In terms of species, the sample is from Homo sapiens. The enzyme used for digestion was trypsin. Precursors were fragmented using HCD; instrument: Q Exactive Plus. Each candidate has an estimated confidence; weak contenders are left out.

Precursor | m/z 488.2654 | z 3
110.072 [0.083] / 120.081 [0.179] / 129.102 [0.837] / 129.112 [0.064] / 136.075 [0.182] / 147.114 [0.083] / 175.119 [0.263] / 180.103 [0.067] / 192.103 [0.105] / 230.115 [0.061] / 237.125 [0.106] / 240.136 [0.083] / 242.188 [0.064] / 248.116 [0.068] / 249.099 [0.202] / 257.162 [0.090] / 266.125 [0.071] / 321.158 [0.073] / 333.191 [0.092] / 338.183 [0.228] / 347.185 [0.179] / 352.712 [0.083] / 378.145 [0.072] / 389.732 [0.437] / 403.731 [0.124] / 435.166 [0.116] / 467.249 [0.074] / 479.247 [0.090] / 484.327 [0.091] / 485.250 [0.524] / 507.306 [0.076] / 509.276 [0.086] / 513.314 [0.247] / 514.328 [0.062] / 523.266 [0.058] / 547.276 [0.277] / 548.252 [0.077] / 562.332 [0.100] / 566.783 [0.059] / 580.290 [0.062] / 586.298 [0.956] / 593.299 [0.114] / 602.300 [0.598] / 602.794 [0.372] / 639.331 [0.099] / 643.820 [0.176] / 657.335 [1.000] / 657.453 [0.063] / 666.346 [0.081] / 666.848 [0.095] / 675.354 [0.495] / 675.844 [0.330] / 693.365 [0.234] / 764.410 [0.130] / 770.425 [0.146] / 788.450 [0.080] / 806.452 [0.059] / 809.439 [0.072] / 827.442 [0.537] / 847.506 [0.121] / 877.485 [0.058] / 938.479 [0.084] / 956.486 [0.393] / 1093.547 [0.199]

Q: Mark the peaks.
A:
- 175.119: y1 +R
- 338.183: y2 +Y
- 485.250: y3 +F
- 586.298: y4 +T
- 657.335: y5 +A
- 770.425: y6 +L
- 827.442: y7 +G
- 956.486: y8 +E
- 1093.547: y9 +H
- 547.276: y9^2+
- 675.354: y11^2+ +KQ
- 242.188: b2 +IK
- 507.306: b4 +QH
- 693.365: b6 +EG
- 347.185: b6^2+
- 806.452: b7 +L
- 403.731: b7^2+
- 877.485: b8 +A
- 321.158: y2-NH3
- 639.331: y5-H2O
- 809.439: y7-H2O
- 938.479: y8-H2O
- 602.300: y10-H2O^2+
- 602.794: y10-NH3^2+
- 666.346: y11-H2O^2+
- 666.848: y11-NH3^2+
- 788.450: b7-H2O
- 257.162: internal-KQ
- 266.125: internal-QH
- 523.266: internal-KQHE
- 110.072: immonium H
- 120.081: immonium F
- 129.112: immonium R
- 136.075: immonium Y

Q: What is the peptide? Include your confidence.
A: IKQHEGLATFYR [99%]

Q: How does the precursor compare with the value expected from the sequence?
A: The error is +1.0 ppm, given a calculated m/z of 488.2649.

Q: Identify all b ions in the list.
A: b2, b4, b6, b7 and b8.

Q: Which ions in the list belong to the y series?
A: y1, y2, y3, y4, y5, y6, y7, y8, y9 and y11.

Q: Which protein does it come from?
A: 2',5'-phosphodiesterase 12 (PDE12, Q6L8Q7), residues 376 to 387.